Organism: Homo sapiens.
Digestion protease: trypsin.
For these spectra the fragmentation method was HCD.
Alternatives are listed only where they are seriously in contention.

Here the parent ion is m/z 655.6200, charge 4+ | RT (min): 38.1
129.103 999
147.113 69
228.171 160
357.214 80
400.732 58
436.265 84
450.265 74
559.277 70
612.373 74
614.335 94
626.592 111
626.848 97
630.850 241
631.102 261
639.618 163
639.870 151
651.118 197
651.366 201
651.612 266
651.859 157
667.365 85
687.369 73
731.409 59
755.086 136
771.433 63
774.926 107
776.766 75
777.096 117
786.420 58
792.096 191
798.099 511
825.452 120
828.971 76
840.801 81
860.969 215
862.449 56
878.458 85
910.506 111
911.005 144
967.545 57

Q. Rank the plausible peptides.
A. VKESDKLVATSKITLQDKQNM[+15.9949]VK
Assignment confidence: high, 99%
Other possibilities: none

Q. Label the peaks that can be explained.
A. y1-H2O 129.103; y1 147.113; b2 228.171; b3 357.214; b7++ 400.732; b8++ 450.265; b5 559.277; y22++++ 630.850; y22++++ isotope 631.102; parent-CH4SO++++ 639.618; parent-CH4SO++++ isotope 639.870; parent-H2O++++ 651.118; parent-NH3++++ 651.366; parent-NH3++++ isotope 651.612; parent-NH3++++ 2nd isotope 651.859; y11++ 667.365; b6 687.369; y12++ 731.409; y20+++ 755.086; y13++ 774.926; b21+++ 792.096; y21+++ 798.099; y14++ 825.452; y15-CH4SO++ 828.971; y22+++ 840.801; y15++ 860.969; y16++ 910.506; y16++ isotope 911.005